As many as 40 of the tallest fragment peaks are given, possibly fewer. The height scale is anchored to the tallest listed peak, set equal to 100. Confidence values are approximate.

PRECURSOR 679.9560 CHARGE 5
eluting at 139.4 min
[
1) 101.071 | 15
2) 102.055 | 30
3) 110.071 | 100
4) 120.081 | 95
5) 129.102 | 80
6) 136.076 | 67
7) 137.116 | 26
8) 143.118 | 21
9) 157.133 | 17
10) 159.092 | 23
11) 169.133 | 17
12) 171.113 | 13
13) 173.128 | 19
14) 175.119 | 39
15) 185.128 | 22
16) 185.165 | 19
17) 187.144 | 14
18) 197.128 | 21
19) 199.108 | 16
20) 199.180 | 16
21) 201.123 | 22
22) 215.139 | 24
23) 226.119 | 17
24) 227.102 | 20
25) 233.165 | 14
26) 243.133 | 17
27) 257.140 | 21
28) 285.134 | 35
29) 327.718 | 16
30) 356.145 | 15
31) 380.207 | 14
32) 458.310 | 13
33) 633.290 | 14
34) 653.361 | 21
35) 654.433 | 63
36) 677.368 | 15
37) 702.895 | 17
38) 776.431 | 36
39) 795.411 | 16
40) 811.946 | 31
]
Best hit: HFLLEEDKPEEPTAHAFVSTLTRGDLSSIR 0.60; or another sequence or form 0.40
Ions assigned:
m/z 102.055: imm. E
m/z 110.071: imm. H
m/z 120.081: imm. F
m/z 175.119: y1
m/z 257.140: a2
m/z 285.134: b2
m/z 356.145: int. PEE
m/z 380.207: b3-H2O
m/z 653.361: y12++
m/z 702.895: y13++
m/z 776.431: y14++
m/z 795.411: y22+++
m/z 811.946: y15++

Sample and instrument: The analysed material came from Homo sapiens. Sample conditions: material: breast tumour tissue (FFPE) spiked with super-SILAC mix. The proteins were cleaved with trypsin. Spectra were acquired by HCD fragmentation.